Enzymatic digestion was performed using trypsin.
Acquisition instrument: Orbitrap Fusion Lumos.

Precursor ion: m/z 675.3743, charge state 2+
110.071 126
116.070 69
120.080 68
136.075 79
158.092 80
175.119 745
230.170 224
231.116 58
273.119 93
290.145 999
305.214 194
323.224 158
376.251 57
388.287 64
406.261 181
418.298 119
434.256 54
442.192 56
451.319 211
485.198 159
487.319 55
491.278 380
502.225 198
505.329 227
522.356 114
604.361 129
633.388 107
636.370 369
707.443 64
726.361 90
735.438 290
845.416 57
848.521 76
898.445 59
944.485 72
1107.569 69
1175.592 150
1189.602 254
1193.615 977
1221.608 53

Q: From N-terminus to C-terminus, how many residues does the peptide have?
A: 9 residues long.

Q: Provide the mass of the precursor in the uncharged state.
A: Neutral mass: 1348.734 Da; formula: (m/z − 1.00728) × 2.

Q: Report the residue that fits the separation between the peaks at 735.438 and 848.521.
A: Spacing 113.083 -> leucine or isoleucine (L/I), residue mass 113.084.

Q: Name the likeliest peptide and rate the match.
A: (+304.21)-TVMVIPDDR
Chance of being right: 0.99
Competing matches: none

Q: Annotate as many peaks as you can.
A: 158.09 y1-NH3; 175.12 y1; 231.12 internal VM; 273.12 y2-NH3; 290.15 y2; 305.21 whole tag; 406.26 b1; 485.20 y4-NH3; 487.32 b2-H2O; 502.23 y4; 505.33 b2; 636.37 b3; 707.44 a4; 735.44 b4; 845.42 y7; 848.52 b5; 944.49 y8